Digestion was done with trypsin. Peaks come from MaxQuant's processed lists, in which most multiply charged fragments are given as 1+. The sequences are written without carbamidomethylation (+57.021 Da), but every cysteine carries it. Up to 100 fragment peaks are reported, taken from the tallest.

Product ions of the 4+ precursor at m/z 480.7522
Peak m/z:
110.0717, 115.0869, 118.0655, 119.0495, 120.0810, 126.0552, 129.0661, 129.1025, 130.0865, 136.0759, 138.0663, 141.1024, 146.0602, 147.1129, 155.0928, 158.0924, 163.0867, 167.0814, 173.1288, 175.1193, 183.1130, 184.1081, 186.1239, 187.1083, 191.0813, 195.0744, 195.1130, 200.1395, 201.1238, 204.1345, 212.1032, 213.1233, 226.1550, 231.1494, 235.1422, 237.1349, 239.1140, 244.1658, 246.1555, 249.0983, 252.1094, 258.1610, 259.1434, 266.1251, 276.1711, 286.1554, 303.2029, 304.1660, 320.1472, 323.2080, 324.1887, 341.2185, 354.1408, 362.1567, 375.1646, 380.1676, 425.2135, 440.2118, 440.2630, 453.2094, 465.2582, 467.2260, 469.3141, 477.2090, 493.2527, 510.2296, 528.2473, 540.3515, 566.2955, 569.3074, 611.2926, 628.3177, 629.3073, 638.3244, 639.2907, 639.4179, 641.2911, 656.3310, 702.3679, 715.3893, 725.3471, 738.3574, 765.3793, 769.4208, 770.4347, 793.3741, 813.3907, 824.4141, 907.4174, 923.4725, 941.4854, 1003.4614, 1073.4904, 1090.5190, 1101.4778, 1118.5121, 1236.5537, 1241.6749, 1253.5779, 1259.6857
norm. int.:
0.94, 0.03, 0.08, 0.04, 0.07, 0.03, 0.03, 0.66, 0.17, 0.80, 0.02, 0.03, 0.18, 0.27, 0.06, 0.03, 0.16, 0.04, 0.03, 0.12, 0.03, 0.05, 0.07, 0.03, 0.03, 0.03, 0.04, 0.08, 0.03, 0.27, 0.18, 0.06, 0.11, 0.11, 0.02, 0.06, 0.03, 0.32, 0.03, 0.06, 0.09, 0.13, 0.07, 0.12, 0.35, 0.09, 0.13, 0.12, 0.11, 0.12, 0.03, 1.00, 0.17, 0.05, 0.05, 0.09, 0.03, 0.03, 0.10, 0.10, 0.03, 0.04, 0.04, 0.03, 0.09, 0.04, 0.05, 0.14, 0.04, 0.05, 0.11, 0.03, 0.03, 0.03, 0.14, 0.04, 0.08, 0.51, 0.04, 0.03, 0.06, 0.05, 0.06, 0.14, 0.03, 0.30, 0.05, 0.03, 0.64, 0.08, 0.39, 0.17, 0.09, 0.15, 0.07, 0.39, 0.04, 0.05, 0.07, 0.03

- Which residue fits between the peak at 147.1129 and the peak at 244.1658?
  The gap equals 97.0529 and corresponds to proline (P), which has a residue mass of 97.0528.

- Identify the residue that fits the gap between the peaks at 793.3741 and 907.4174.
  The match is asparagine (N): gap 114.0433, residue mass 114.0429.

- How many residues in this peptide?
  Residues: 16.

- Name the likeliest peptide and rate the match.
  1. HQNLYHNPNYVAKPPK: near certain, 99%

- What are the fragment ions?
  110.0717 is imm H; 129.1025 is y1-H2O; 130.0865 is y1-NH3; 136.0759 is imm Y; 147.1129 is y1; 184.1081 is internal NP-CO; 195.1130 is internal PP; 200.1395 is internal AK; 212.1032 is internal NP; 226.1550 is y2-H2O; 244.1658 is y2; 249.0983 is b2-NH3; 252.1094 is internal HN; 266.1251 is b2; 320.1472 is b5-NH3^2; 323.2080 is y3-H2O; 324.1887 is y3-NH3; 341.2185 is y3; 362.1567 is b3-H2O; 375.1646 is internal PNY; 380.1676 is b3; 465.2582 is a4; 469.3141 is y4; 493.2527 is b4; 540.3515 is y5; 639.2907 is b5-NH3; 639.4179 is y6; 641.2911 is b10^2; 765.3793 is a6; 793.3741 is b6; 907.4174 is b7; 1090.5190 is a9; 1101.4778 is b9-NH3; 1118.5121 is b9

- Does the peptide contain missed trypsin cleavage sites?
  Missed cleavages: none.